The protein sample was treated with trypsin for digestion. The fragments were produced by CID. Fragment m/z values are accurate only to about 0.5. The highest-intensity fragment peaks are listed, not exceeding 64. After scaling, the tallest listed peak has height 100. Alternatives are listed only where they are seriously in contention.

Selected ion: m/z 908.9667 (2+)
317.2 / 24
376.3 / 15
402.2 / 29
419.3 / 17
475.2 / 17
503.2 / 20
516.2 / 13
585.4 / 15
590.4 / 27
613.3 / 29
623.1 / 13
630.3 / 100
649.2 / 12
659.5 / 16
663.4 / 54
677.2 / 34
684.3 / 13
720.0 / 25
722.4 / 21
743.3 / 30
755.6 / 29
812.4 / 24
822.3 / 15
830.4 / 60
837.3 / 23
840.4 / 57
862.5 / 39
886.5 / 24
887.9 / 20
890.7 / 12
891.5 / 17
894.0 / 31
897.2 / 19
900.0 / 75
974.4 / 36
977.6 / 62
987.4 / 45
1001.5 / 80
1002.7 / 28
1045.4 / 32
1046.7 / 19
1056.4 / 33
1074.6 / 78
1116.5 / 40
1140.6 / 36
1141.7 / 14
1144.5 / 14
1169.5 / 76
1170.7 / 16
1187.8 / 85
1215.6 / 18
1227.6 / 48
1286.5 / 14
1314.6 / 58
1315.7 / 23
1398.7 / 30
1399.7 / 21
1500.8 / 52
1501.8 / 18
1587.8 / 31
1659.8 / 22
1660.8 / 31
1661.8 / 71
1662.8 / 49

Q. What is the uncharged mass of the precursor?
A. That works out to 1815.919 Da: (m/z − 1.00728) × 2.

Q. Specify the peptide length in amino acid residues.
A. It has 13 residues.

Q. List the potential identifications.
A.
1) [TMT6plex]-SWSSYFSLPNPFR - almost certain

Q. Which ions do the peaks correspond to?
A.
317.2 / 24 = b1
376.3 / 15 = unassigned
402.2 / 29 = y3-NH3
419.3 / 17 = y3
475.2 / 17 = a2
503.2 / 20 = b2
516.2 / 13 = y4-NH3
585.4 / 15 = unassigned
590.4 / 27 = b3
613.3 / 29 = y5-NH3
623.1 / 13 = unassigned
630.3 / 100 = y5
649.2 / 12 = a4 or y11-H2O^2
659.5 / 16 = b4-H2O
663.4 / 54 = unassigned
677.2 / 34 = b4
684.3 / 13 = unassigned
720.0 / 25 = unassigned
722.4 / 21 = unassigned
743.3 / 30 = y6
755.6 / 29 = unassigned
812.4 / 24 = a5 or y7-H2O
822.3 / 15 = b5-H2O
830.4 / 60 = y7
837.3 / 23 = unassigned
840.4 / 57 = b5
862.5 / 39 = unassigned
886.5 / 24 = unassigned
887.9 / 20 = unassigned
890.7 / 12 = unassigned
891.5 / 17 = unassigned
894.0 / 31 = unassigned
897.2 / 19 = unassigned
900.0 / 75 = p-H2O^2
974.4 / 36 = unassigned
977.6 / 62 = y8
987.4 / 45 = b6
1001.5 / 80 = unassigned
1002.7 / 28 = unassigned
1045.4 / 32 = unassigned
1046.7 / 19 = unassigned
1056.4 / 33 = b7-H2O
1074.6 / 78 = b7
1116.5 / 40 = unassigned
1140.6 / 36 = y9
1141.7 / 14 = y9 M+1
1144.5 / 14 = unassigned
1169.5 / 76 = b8-H2O
1170.7 / 16 = b8-H2O M+1
1187.8 / 85 = b8
1215.6 / 18 = unassigned
1227.6 / 48 = y10
1286.5 / 14 = unassigned
1314.6 / 58 = y11
1315.7 / 23 = y11 M+1
1398.7 / 30 = b10
1399.7 / 21 = b10 M+1
1500.8 / 52 = y12
1501.8 / 18 = y12 M+1
1587.8 / 31 = unassigned
1659.8 / 22 = unassigned
1660.8 / 31 = unassigned
1661.8 / 71 = unassigned
1662.8 / 49 = unassigned